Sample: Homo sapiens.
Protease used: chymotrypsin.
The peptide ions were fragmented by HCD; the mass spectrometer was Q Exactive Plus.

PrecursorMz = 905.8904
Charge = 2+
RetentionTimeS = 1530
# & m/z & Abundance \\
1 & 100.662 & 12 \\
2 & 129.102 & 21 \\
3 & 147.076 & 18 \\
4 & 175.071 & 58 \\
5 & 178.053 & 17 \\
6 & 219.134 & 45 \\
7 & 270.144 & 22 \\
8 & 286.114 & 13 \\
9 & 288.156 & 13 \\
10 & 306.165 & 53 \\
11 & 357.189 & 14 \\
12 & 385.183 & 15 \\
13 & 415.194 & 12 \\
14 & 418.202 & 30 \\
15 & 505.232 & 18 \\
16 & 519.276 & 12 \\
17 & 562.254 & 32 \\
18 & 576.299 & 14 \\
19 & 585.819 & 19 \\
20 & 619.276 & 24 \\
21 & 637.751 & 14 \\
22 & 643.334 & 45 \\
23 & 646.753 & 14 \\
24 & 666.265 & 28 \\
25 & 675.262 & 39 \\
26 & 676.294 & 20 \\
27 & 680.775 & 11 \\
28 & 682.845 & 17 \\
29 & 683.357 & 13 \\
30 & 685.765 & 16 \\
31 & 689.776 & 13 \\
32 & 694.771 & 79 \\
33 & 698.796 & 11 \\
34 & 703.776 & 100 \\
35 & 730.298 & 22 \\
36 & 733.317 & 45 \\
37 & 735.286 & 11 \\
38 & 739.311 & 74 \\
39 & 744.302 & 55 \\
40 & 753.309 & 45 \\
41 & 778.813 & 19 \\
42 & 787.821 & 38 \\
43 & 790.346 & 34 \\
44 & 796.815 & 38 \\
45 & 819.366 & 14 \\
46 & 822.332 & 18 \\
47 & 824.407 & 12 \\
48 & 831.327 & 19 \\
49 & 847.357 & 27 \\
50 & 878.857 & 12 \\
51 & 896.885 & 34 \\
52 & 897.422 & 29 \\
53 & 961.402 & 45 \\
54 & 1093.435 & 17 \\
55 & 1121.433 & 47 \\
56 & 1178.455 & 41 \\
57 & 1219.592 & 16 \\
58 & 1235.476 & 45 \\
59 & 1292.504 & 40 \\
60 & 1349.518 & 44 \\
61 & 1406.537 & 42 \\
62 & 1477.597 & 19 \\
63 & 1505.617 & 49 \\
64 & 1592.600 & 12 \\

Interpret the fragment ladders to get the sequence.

Precursor m/z 905.8904 at 2+ works out to 1809.766 Da neutral mass.

y ions in order from the C-terminus, measured from water plus a proton (19.018):
y2 219.134: +200.116 = maybe L/I + S, or T + V; order not shown
y3 306.165: +87.031 = S
y 519.276: +213.111 = maybe G + R, or N + V; order not shown
y 576.299: +57.023 = G
Going from the last y ion to the whole peptide (MH+): 1234.47 = a gap (residues unknown)

b ladder, read from the N-terminal end, beginning with a proton (1.007):
b2 175.071: +174.064 = a gap consistent with S + S
b4 418.202: +243.131 = maybe D + K, or R + S; order not shown
b5 505.232: +87.030 = S
b6 562.254: +57.022 = G
b7 619.276: +57.022 = G
b8 676.294: +57.018 = G
b9 733.317: +57.023 = G
b10 790.346: +57.029 = G
b11 847.357: +57.011 = G
b 961.402: +114.045 = a gap consistent with N, or G + G
b 1121.433: +160.031 = C(+57.02)
b 1178.455: +57.022 = G
b 1235.476: +57.021 = G
b 1292.504: +57.028 = G
b 1349.518: +57.014 = G
b 1406.537: +57.019 = G
b 1505.617: +99.080 = V
From: last b ion; to: whole peptide (MH+ - H2O); difference: 287.15 = maybe M + R, or T + W; order not shown

These singly charged ions give only part of the sequence: <gap 174.064><gap 243.131>SGGGGGG<gap 114.045>C(cam)GGGGGVS<gap 200.116>.

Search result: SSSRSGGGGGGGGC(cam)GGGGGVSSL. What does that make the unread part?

SS accounts for the 174.064 gap (calc. 174.064).
SR accounts for the 243.131 gap (calc. 243.133).
GG accounts for the 114.045 gap (calc. 114.043).
SL accounts for the 200.116 gap (calc. 200.116).
Whole peptide: calculated 1809.766 Da, measured 1809.766.

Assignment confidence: very high
Identified fragments:
219.134 → y2+
306.165 → y3+
519.276 → y6+
576.299 → y7+
175.071 → b2+
418.202 → b4+
505.232 → b5+
562.254 → b6+
619.276 → b7+
676.294 → b8+
733.317 → b9+
790.346 → b10+
847.357 → b11+
961.402 → b13+
1121.433 → b14+
1178.455 → b15+
1235.476 → b16+
1292.504 → b17+
646.753 → b17++
1349.518 → b18+
675.262 → b18++
1406.537 → b19+
703.776 → b19++
1505.617 → b20+
753.309 → b20++
796.815 → b21++
288.156 → y3-H2O+
637.751 → b17-H2O++
666.265 → b18-H2O++
694.771 → b19-H2O++
744.302 → b20-H2O++
787.821 → b21-H2O++
831.327 → b22-H2O++
147.076 → a2+
819.366 → a11+
1093.435 → a14+
896.885 → prec-H2O++